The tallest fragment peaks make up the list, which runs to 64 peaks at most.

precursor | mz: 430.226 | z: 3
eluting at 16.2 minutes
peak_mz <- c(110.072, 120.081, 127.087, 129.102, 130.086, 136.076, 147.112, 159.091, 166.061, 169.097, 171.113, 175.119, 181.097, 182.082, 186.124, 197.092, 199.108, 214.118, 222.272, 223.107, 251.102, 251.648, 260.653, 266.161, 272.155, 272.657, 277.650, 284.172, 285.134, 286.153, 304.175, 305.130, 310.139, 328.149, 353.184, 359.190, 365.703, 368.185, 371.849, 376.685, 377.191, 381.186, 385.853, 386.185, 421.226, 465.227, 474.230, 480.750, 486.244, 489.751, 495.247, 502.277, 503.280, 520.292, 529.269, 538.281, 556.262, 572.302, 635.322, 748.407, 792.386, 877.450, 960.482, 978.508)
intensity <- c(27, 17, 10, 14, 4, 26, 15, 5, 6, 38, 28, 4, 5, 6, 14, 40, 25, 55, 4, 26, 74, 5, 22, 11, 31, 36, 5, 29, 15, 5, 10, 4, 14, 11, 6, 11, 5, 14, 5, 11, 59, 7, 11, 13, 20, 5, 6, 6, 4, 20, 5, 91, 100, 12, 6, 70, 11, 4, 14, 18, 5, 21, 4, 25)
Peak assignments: y4-NH3 503.280, y9++ 538.281, b2 214.118, b2-NH3 197.092, y2 284.172, PT-CO internal 171.113, Imm-H 110.072, PT internal 199.108, y8 978.508, y4++ 260.653, y7 877.450, y3 421.226, y8++ 489.751, y6 748.407, y1 147.112, PTE-H2O internal 310.139, y1-H2O 129.102, a2 186.124, y5 635.322, y4 520.292, y9+++ 359.190, PTELD internal 556.262, PTE internal 328.149, y2-H2O 266.161, y9-H2O++ 529.269, y8-H2O++ 480.750, PT-H2O internal 181.097, y6-H2O++ 365.703, y8-H2O 960.482, y1-NH3 130.086
Proposed peptides:
- VNPTELDVHHK, probability 99%
Elemental formula: C56H89N17O18; Intensity explained: 53%; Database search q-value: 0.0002; From protein: Apolipophorin (PSYICH_LOCUS3168, A0A9P0CET2); Taxon: Psylliodes chrysocephalus

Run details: The sample is from Psylliodes chrysocephalus. Conditions of this sample: material: whole body, adult females (pool of 4). Protease: trypsin. Peptides were fragmented with HCD and the spectra were recorded on Q Exactive.